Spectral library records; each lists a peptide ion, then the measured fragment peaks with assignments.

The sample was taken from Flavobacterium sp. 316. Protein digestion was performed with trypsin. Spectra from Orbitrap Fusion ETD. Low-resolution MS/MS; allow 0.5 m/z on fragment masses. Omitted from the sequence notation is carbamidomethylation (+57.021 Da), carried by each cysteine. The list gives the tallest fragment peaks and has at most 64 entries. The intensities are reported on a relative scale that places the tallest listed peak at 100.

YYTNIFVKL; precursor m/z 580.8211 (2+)
120.23   4% "immonium F"
129.05   29%
130.09   2%
132.18   2% "y1"
136.12   100%
137.11   4%
147.19   5%
175.06   2%
186.35   1%
200.29   2%
216.16   10%
217.19   2%
219.23   2%
228.19   7%
229.14   2%
233.20   3%
243.18   5% "y2-NH3"
247.23   3%
249.16   1%
260.24   20% "y2"
261.18   4%
299.10   42% "a2"
300.11   9%
303.33   3%
327.17   6% "b2"
329.28   14%
330.26   3%
359.40   5% "y3"
360.39   3%
375.29   5%
379.22   3%
383.24   1%
384.18   1%
428.33   2%
431.44   3%
448.29   3%
459.28   3%
471.41   2%
476.27   8%
492.37   3%
506.34   3% "y4"
507.31   2%
526.84   2%
547.50   2%
557.60   2%
558.48   2%
559.55   2%
575.43   4%
586.50   2%
611.41   2%
619.53   2%
620.44   2%
621.59   2%
639.47   1%
655.38   1% "b5"
720.33   1%
721.48   2%
733.60   2% "y6"
816.47   1%
817.64   1%
834.50   12% "y7"
835.59   4% "y7 isotope"
997.68   2%
998.74   2%
ID confidence: near certain, 99%

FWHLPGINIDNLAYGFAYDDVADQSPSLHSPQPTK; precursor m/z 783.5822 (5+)
120.23   54% "immonium F"
129.29   14%
130.03   10%
136.09   100% "immonium Y"
147.17   17% "y1"
159.01   16% "immonium W"
177.19   11%
187.00   14%
200.18   19%
205.02   17%
207.23   14%
228.09   10%
230.02   17%
235.01   18%
258.38   10%
276.15   15%
279.10   19%
292.28   10%
303.07   15%
327.23   13% "y3-H2O"
341.24   12% "b5++"
345.10   25%
346.25   14%
353.29   10%
384.44   14%
402.17   10%
426.57   13% "b7++"
438.13   10%
465.22   15%
471.32   23% "b3"
472.15   13%
478.24   10%
483.72   21%
539.61   10%
546.59   18% "y10++"
570.37   27% "y5"
571.35   11% "y5 isotope"
584.49   17% "b4"
609.39   13%
610.24   15%
646.10   15%
654.37   14%
655.35   28%
657.43   33% "y6"
658.54   12% "y6 isotope"
711.74   12%
712.34   25%
723.81   12%
747.45   12%
775.78   10%
794.43   11% "y7"
795.29   11%
796.28   12%
835.05   15%
908.99   10%
911.48   12% "y17++"
928.68   10%
996.39   12%
1022.75   14%
1091.78   23% "y10"
1092.66   25%
1093.66   11%
1179.66   17%
1307.59   10% "b11"
ID confidence: near certain, 99%